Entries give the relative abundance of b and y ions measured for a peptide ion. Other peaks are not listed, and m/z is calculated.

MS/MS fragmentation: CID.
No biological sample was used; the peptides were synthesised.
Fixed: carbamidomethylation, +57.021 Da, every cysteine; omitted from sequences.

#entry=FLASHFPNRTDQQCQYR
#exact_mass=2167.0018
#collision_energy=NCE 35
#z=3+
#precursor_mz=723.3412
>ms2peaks
261.160 -- 10 [b2]
278.648 -- 1 [b5 2+]
332.197 -- 4 [b3]
338.182 -- 10 [y2]
352.182 -- 2 [b6 2+]
419.229 -- 6 [b4]
466.241 -- 59 [y3]
499.211 -- 1 [y7 2+]
549.735 -- 6 [y8 2+]
556.288 -- 14 [b5]
586.304 -- 3 [b10 2+]
626.271 -- 6 [y4]
627.786 -- 5 [y9 2+]
643.817 -- 29 [b11 2+]
684.807 -- 9 [y10 2+]
703.356 -- 21 [b6]
733.334 -- 88 [y11 2+]
754.330 -- 6 [y5]
771.876 -- 5 [b13 2+]
800.409 -- 3 [b7]
806.868 -- 100 [y12 2+]
875.397 -- 34 [y13 2+]
882.389 -- 32 [y6]
914.452 -- 4 [b8]
915.921 -- 4 [b15 2+]
918.913 -- 24 [y14 2+]
954.432 -- 96 [y15 2+]
997.416 -- 6 [y7]
997.452 -- 6 [b16 2+]
1010.974 -- 2 [y16 2+]
1070.553 -- 1 [b9]
1098.463 -- 4 [y8]
1171.601 -- 1 [b10]
1286.628 -- 1 [b11]

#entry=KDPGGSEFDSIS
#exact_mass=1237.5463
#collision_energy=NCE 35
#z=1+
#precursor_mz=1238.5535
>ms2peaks
398.203 -- 1 [b4]
421.193 -- 1 [y4]
455.225 -- 1 [b5]
542.257 -- 1 [b6]
568.261 -- 1 [y5]
671.299 -- 5 [b7]
697.304 -- 1 [y6]
784.336 -- 1 [y7]
818.368 -- 6 [b8]
841.357 -- 1 [y8]
898.379 -- 1 [y9]
933.395 -- 40 [b9]
995.432 -- 100 [y10]
1020.427 -- 9 [b10]
1110.459 -- 6 [y11]
1133.511 -- 69 [b11]

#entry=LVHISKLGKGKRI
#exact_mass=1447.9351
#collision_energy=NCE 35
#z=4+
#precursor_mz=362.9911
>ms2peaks
132.102 -- 1 [y1]
139.438 -- 1 [y3 3+]
201.143 -- 1 [y5 3+]
208.653 -- 1 [y3 2+]
213.160 -- 3 [b2]
220.150 -- 1 [y6 3+]
226.815 -- 1 [b6 3+]
232.155 -- 1 [b4 2+]
237.163 -- 3 [y4 2+]
257.845 -- 2 [y7 3+]
264.509 -- 1 [b7 3+]
275.671 -- 1 [b5 2+]
288.203 -- 1 [y2]
300.543 -- 1 [y8 3+]
301.211 -- 1 [y5 2+]
326.215 -- 1 [b9 3+]
329.554 -- 5 [y9 3+]
329.722 -- 5 [y6 2+]
339.719 -- 2 [b6 2+]
345.222 -- 1 [b10 3+]
350.219 -- 3 [b3]
386.264 -- 7 [y7 2+]
396.261 -- 1 [b7 2+]
412.935 -- 100 [y11 3+]
416.298 -- 1 [y3]
445.958 -- 45 [y12 3+]
450.311 -- 2 [y8 2+]
463.303 -- 1 [b4]
473.319 -- 1 [y4]
488.819 -- 1 [b9 2+]
493.827 -- 6 [y9 2+]
517.329 -- 1 [b10 2+]
550.335 -- 8 [b5]
550.369 -- 8 [y10 2+]
581.377 -- 1 [b11 2+]
601.414 -- 1 [y5]
618.899 -- 1 [y11 2+]
658.436 -- 1 [y6]
659.427 -- 1 [b12 2+]
678.430 -- 1 [b6]
771.520 -- 1 [y7]
791.514 -- 1 [b7]

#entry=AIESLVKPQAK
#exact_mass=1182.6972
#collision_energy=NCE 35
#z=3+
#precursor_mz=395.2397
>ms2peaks
147.113 -- 1 [y1]
185.128 -- 6 [b2]
218.150 -- 1 [y2]
222.134 -- 1 [y4 2+]
286.182 -- 1 [y5 2+]
314.171 -- 1 [b3]
335.716 -- 1 [y6 2+]
346.208 -- 1 [y3]
401.203 -- 1 [b4]
435.774 -- 6 [y8 2+]
443.261 -- 1 [y4]
500.295 -- 100 [y9 2+]
514.287 -- 1 [b5]
519.303 -- 1 [b10 2+]
556.837 -- 7 [y10 2+]
571.356 -- 1 [y5]
613.356 -- 1 [b6]
670.425 -- 1 [y6]
741.451 -- 1 [b7]
783.509 -- 1 [y7]
966.562 -- 1 [b9]

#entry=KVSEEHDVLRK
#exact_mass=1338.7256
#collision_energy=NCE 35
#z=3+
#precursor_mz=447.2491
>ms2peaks
147.113 -- 2 [y1]
228.171 -- 1 [b2]
258.187 -- 4 [y4 2+]
303.214 -- 2 [y2]
315.203 -- 3 [b3]
315.700 -- 3 [y5 2+]
355.677 -- 6 [b6 2+]
384.230 -- 15 [y6 2+]
413.190 -- 10 [b7 2+]
416.298 -- 8 [y3]
444.245 -- 1 [b4]
448.751 -- 1 [y7 2+]
462.725 -- 1 [b8 2+]
513.272 -- 4 [y8 2+]
515.366 -- 12 [y4]
519.267 -- 2 [b9 2+]
556.788 -- 44 [y9 2+]
573.288 -- 2 [b5]
597.317 -- 19 [b10 2+]
606.323 -- 100 [y10 2+]
630.393 -- 14 [y5]
710.347 -- 1 [b6]
767.452 -- 1 [y6]
825.374 -- 1 [b7]
896.495 -- 1 [y7]
1025.537 -- 1 [y8]
1037.526 -- 1 [b9]
1112.569 -- 1 [y9]

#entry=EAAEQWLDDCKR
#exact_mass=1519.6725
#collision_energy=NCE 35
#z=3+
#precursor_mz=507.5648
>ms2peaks
152.111 -- 1 [y2 2+]
175.119 -- 1 [y1]
201.087 -- 13 [b2]
232.126 -- 2 [y3 2+]
272.124 -- 1 [b3]
289.639 -- 5 [y4 2+]
303.214 -- 1 [y2]
347.153 -- 31 [y5 2+]
401.167 -- 1 [b4]
403.695 -- 35 [y6 2+]
463.245 -- 1 [y3]
496.735 -- 100 [y7 2+]
529.225 -- 1 [b5]
560.764 -- 63 [y8 2+]
578.271 -- 1 [y4]
625.285 -- 23 [y9 2+]
660.804 -- 18 [y10 2+]
673.788 -- 1 [b11 2+]
693.298 -- 1 [y5]
696.322 -- 1 [y11 2+]
715.305 -- 1 [b6]
806.383 -- 1 [y6]
828.389 -- 1 [b7]
943.416 -- 1 [b8]
992.462 -- 1 [y7]
1058.443 -- 1 [b9]

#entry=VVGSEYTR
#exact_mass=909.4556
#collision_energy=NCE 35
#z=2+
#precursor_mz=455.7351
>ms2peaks
175.119 -- 1 [y1]
199.144 -- 22 [b2]
256.166 -- 1 [b3]
276.167 -- 1 [y2]
284.640 -- 1 [y4 2+]
328.156 -- 1 [y5 2+]
343.198 -- 1 [b4]
356.667 -- 1 [y6 2+]
406.201 -- 3 [y7 2+]
439.230 -- 4 [y3]
472.240 -- 1 [b5]
568.273 -- 4 [y4]
635.304 -- 1 [b6]
655.305 -- 3 [y5]
712.326 -- 100 [y6]
736.351 -- 1 [b7]
811.394 -- 3 [y7]

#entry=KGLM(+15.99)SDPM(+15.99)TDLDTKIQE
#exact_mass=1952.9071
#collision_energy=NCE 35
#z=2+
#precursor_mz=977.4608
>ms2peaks
276.119 -- 1 [y2]
299.208 -- 1 [b3]
389.203 -- 4 [y3]
446.243 -- 2 [b4]
481.245 -- 1 [y8 2+]
497.223 -- 1 [b9 2+]
517.298 -- 7 [y4]
533.275 -- 2 [b5]
554.736 -- 2 [b10 2+]
605.287 -- 3 [y10 2+]
611.278 -- 1 [b11 2+]
618.346 -- 36 [y5]
648.302 -- 100 [b6]
711.327 -- 2 [y12 2+]
719.315 -- 6 [b13 2+]
733.373 -- 11 [y6]
745.355 -- 1 [b7]
783.363 -- 6 [b14 2+]
828.361 -- 7 [y14 2+]
839.905 -- 64 [b15 2+]
846.457 -- 24 [y7]
884.903 -- 2 [y15 2+]
892.390 -- 5 [b8]
903.934 -- 38 [b16 2+]
913.413 -- 64 [y16 2+]
961.484 -- 8 [y8]
993.438 -- 3 [b9]
1062.531 -- 6 [y9]
1108.465 -- 18 [b10]
1209.567 -- 2 [y10]
1221.549 -- 11 [b11]
1306.620 -- 92 [y11]
1336.576 -- 34 [b12]
1421.646 -- 4 [y12]
1437.624 -- 16 [b13]
1508.678 -- 2 [y13]
1565.719 -- 6 [b14]
1655.714 -- 1 [y14]
1678.803 -- 3 [b15]
1768.798 -- 1 [y15]
1825.819 -- 2 [y16]

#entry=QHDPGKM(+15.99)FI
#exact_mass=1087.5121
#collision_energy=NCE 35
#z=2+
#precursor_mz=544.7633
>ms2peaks
266.125 -- 6 [b2]
268.117 -- 4 [b5 2+]
279.170 -- 6 [y2]
306.165 -- 1 [y5 2+]
332.164 -- 1 [b6 2+]
354.691 -- 1 [y6 2+]
381.152 -- 34 [b3]
405.682 -- 1 [b7 2+]
412.205 -- 3 [y7 2+]
426.206 -- 10 [y3]
478.204 -- 4 [b4]
479.216 -- 44 [b8 2+]
480.734 -- 6 [y8 2+]
554.301 -- 2 [y4]
611.322 -- 2 [y5]
663.321 -- 5 [b6]
708.375 -- 100 [y6]
810.356 -- 1 [b7]
823.402 -- 19 [y7]
957.425 -- 1 [b8]
960.461 -- 1 [y8]

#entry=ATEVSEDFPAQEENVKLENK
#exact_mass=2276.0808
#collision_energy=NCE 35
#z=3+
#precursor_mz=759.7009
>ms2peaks
261.156 -- 1 [y2]
302.135 -- 4 [b3]
316.192 -- 1 [y5 2+]
365.727 -- 1 [y6 2+]
390.198 -- 1 [y3]
401.203 -- 6 [b4]
422.748 -- 1 [y7 2+]
487.269 -- 1 [y8 2+]
488.235 -- 2 [b5]
503.282 -- 1 [y4]
551.791 -- 1 [y9 2+]
615.820 -- 1 [y10 2+]
617.278 -- 2 [b6]
631.377 -- 1 [y5]
651.338 -- 1 [y11 2+]
699.865 -- 23 [y12 2+]
730.446 -- 1 [y6]
732.305 -- 3 [b7]
830.912 -- 30 [y14 2+]
844.489 -- 1 [y7]
879.373 -- 2 [b8]
887.910 -- 1 [b16 2+]
895.434 -- 30 [y15 2+]
938.950 -- 100 [y16 2+]
944.452 -- 1 [b17 2+]
973.531 -- 1 [y8]
976.426 -- 1 [b9]
988.484 -- 36 [y17 2+]
1008.973 -- 1 [b18 2+]
1047.463 -- 1 [b10]
1053.005 -- 23 [y18 2+]
1065.995 -- 1 [b19 2+]
1102.574 -- 1 [y9]
1103.529 -- 1 [y19 2+]
1175.521 -- 1 [b11]
1230.632 -- 1 [y10]
1301.670 -- 1 [y11]
1304.564 -- 1 [b12]
1398.722 -- 1 [y12]
1545.791 -- 1 [y13]
1547.650 -- 1 [b14]
1646.718 -- 1 [b15]
1660.818 -- 1 [y14]

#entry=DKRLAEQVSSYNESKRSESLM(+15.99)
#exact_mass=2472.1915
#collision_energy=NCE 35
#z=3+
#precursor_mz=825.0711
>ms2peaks
244.129 -- 1 [b2]
257.161 -- 1 [b4 2+]
279.137 -- 1 [y2]
357.201 -- 1 [b6 2+]
366.169 -- 2 [y3]
369.676 -- 1 [y6 2+]
400.230 -- 1 [b3]
421.230 -- 1 [b7 2+]
433.724 -- 1 [y7 2+]
470.764 -- 2 [b8 2+]
477.240 -- 3 [y8 2+]
495.212 -- 1 [y4]
513.314 -- 1 [b4]
514.280 -- 1 [b9 2+]
541.761 -- 1 [y9 2+]
557.796 -- 1 [b10 2+]
582.244 -- 1 [y5]
584.352 -- 2 [b5]
598.782 -- 4 [y10 2+]
639.328 -- 2 [b11 2+]
680.314 -- 4 [y11 2+]
696.349 -- 4 [b12 2+]
713.394 -- 5 [b6]
723.830 -- 2 [y12 2+]
738.345 -- 8 [y6]
760.871 -- 9 [b13 2+]
767.346 -- 11 [y13 2+]
804.387 -- 100 [b14 2+]
816.880 -- 13 [y14 2+]
841.453 -- 3 [b7]
866.440 -- 2 [y7]
868.434 -- 4 [b15 2+]
880.910 -- 3 [y15 2+]
940.521 -- 5 [b8]
945.431 -- 2 [y16 2+]
946.485 -- 3 [b16 2+]
953.472 -- 5 [y8]
980.949 -- 2 [y17 2+]
990.001 -- 1 [b17 2+]
1027.553 -- 2 [b9]
1037.491 -- 5 [y18 2+]
1054.522 -- 10 [b18 2+]
1082.515 -- 14 [y9]
1098.038 -- 5 [b19 2+]
1114.585 -- 3 [b10]
1115.542 -- 3 [y19 2+]
1154.580 -- 12 [b20 2+]
1179.589 -- 1 [y20 2+]
1196.558 -- 5 [y10]
1277.648 -- 2 [b11]
1359.621 -- 1 [y11]
1391.691 -- 1 [b12]
1446.653 -- 1 [y12]
1520.734 -- 2 [b13]
1533.685 -- 1 [y13]
1607.766 -- 1 [b14]

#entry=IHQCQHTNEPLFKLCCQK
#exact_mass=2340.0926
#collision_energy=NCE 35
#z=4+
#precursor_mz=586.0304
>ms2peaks
190.108 -- 5 [b3 2+]
218.105 -- 1 [y3 2+]
251.150 -- 80 [b2]
270.123 -- 1 [b4 2+]
275.171 -- 3 [y2]
298.120 -- 3 [y4 2+]
302.473 -- 1 [b7 3+]
334.153 -- 2 [b5 2+]
340.487 -- 1 [b8 3+]
354.662 -- 18 [y5 2+]
366.193 -- 1 [y8 3+]
379.209 -- 16 [b3]
383.502 -- 8 [b9 3+]
398.544 -- 6 [y9 3+]
402.682 -- 10 [b6 2+]
415.853 -- 1 [b10 3+]
418.710 -- 13 [y6 2+]
435.202 -- 11 [y3]
453.206 -- 13 [b7 2+]
453.547 -- 13 [b11 3+]
479.572 -- 5 [y11 3+]
492.244 -- 24 [y7 2+]
502.570 -- 4 [b12 3+]
510.227 -- 11 [b8 2+]
513.255 -- 7 [y12 3+]
539.240 -- 5 [b4]
545.268 -- 17 [b13 3+]
574.749 -- 80 [b9 2+]
595.233 -- 30 [y4]
597.312 -- 90 [y9 2+]
623.275 -- 17 [b10 2+]
636.307 -- 2 [b15 3+]
654.971 -- 34 [y15 3+]
661.833 -- 8 [y10 2+]
679.817 -- 51 [b11 2+]
697.657 -- 100 [y16 3+]
708.317 -- 51 [y5]
718.855 -- 29 [y11 2+]
732.336 -- 9 [b17 3+]
743.343 -- 39 [y17 3+]
753.351 -- 23 [b12 2+]
769.379 -- 47 [y12 2+]
804.357 -- 4 [b6]
817.399 -- 11 [b13 2+]
836.412 -- 16 [y6]
837.908 -- 15 [y13 2+]
873.941 -- 1 [b14 2+]
905.405 -- 2 [b7]
953.956 -- 2 [b15 2+]
981.953 -- 3 [y15 2+]
983.480 -- 15 [y7]
1019.448 -- 1 [b8]
1045.982 -- 1 [y16 2+]
1096.564 -- 1 [y8]
1114.511 -- 1 [y17 2+]
1148.490 -- 4 [b9]
1193.617 -- 3 [y9]
1245.543 -- 1 [b10]
1436.703 -- 1 [y11]